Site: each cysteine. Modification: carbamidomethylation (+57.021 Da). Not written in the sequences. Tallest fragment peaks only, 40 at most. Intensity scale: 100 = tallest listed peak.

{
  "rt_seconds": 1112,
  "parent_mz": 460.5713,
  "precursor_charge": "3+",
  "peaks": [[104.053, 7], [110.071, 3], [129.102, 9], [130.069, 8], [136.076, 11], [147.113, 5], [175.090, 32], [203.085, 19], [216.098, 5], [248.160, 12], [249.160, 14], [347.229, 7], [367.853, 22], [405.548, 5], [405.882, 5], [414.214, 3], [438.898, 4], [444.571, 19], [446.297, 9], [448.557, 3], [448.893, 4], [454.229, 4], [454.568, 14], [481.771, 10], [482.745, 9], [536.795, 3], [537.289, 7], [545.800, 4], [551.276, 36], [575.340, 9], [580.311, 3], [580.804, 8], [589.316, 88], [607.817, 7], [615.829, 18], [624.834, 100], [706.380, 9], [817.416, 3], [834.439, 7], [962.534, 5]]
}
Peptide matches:
* MASQKQMEVVTK (confidence 0.99)
Formula: C57H102N16O19S2; Calculated mass: 1378.6949 Da; Bonds covered: 11 of 11; Residues the ladder does not order: none
Explained peaks:
| m/z | ion |
|---|---|
| 147.113 | y1 |
| 248.160 | y2 |
| 347.229 | y3 |
| 446.297 | y4 |
| 575.340 | y5 |
| 706.380 | y6 |
| 834.439 | y7 |
| 962.534 | y8 |
| 481.771 | y8(2+) |
| 545.800 | y9(2+) |
| 589.316 | y10(2+) |
| 624.834 | y11(2+) |
| 203.085 | b2 |
| 129.102 | y1-H2O |
| 817.416 | y7-NH3 |
| 536.795 | y9-H2O(2+) |
| 537.289 | y9-NH3(2+) |
| 580.311 | y10-H2O(2+) |
| 580.804 | y10-NH3(2+) |
| 615.829 | y11-H2O(2+) |
| 175.090 | a2 |
| 454.568 | precursor-H2O(3+) |
| 216.098 | int. SQ |
| 104.053 | M immonium |

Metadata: The sample: run type: standard. Acquired with HCD fragmentation. Sample: chemically synthesised peptides.